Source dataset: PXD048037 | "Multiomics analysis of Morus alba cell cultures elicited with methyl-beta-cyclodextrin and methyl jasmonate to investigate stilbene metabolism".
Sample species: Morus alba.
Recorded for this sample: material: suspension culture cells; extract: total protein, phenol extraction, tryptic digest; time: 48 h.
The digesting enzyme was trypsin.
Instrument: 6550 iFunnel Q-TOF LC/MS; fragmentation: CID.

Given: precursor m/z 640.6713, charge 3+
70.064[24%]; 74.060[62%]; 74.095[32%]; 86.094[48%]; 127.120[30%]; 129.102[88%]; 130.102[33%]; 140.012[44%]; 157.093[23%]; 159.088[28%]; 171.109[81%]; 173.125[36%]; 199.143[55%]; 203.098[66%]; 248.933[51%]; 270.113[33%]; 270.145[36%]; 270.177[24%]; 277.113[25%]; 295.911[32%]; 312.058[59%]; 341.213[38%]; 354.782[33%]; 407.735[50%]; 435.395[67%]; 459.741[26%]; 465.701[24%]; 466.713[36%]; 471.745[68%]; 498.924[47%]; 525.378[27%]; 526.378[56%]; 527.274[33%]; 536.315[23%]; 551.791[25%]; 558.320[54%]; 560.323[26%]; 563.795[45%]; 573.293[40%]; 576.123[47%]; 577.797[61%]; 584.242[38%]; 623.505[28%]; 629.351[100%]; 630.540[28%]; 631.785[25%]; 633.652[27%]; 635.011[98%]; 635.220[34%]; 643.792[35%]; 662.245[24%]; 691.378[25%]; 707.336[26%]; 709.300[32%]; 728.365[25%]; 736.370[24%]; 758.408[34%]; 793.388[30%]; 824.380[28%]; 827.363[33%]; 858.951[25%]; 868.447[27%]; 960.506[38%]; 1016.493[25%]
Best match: GKPATFSISATTEAPLSGGK
Estimated confidence: 90%
Modifications: none
Matched intensity: 28%
Measured neutral mass: 1918.992 Da
Order not fixed by the main ion series: G1-A10, P15-G18
Identified fragments:
70.064: imm(P)
74.060: y1++
86.094: imm(L/I)
129.102: y1-H2O+
270.145: int PAT
471.745: y10-H2O++
558.320: y6+
573.293: b12-NH3++
629.351: y7+
635.011: p-NH3+++
758.408: y8+
858.951: b18++
960.506: b10+